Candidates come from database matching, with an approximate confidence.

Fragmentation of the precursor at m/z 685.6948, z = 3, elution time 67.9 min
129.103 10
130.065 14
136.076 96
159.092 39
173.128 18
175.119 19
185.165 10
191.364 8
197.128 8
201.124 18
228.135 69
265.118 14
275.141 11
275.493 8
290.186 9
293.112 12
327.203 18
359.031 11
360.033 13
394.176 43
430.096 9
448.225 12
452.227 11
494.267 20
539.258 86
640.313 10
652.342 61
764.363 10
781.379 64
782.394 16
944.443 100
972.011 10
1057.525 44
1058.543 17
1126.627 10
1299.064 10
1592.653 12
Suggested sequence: LNVLEGSWVLYELSNYR (confident, 99%)
Modified residues: none | Error: +7.4 ppm | Share of listed intensity explained: 72% | Bond coverage: 9 of 16 | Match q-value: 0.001 | Protein: Gamma-crystallin D (CRYGD, P07320) | Position in protein: 124-140 | Protein's organism: Homo sapiens | Cleavage: one end was not made by the enzyme
Peaks accounted for:
129.103 10 none
130.065 14 none
136.076 96 imm(Y)
159.092 39 imm(W)
173.128 18 LS-CO internal
175.119 19 y1
185.165 10 none
191.364 8 none
197.128 8 none
201.124 18 LS internal
228.135 69 b2
265.118 14 YE-CO internal
275.141 11 none
275.493 8 none
290.186 9 none
293.112 12 YE internal
327.203 18 b3
359.031 11 none
360.033 13 none
394.176 43 none
430.096 9 none
448.225 12 none
452.227 11 y3
494.267 20 none
539.258 86 y4
640.313 10 none
652.342 61 y5
764.363 10 y6-NH3
781.379 64 y6
782.394 16 none
944.443 100 y7
972.011 10 none
1057.525 44 y8
1058.543 17 none
1126.627 10 none
1299.064 10 none
1592.653 12 none

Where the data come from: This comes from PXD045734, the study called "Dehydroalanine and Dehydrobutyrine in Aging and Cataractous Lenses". In terms of species, the sample is from Homo sapiens. Experimental condition: material: lens fiber cells; extract: urea-insoluble fraction; lens region: inner nucleus. Enzyme: trypsin. Instrument: Q Exactive; fragmentation: HCD.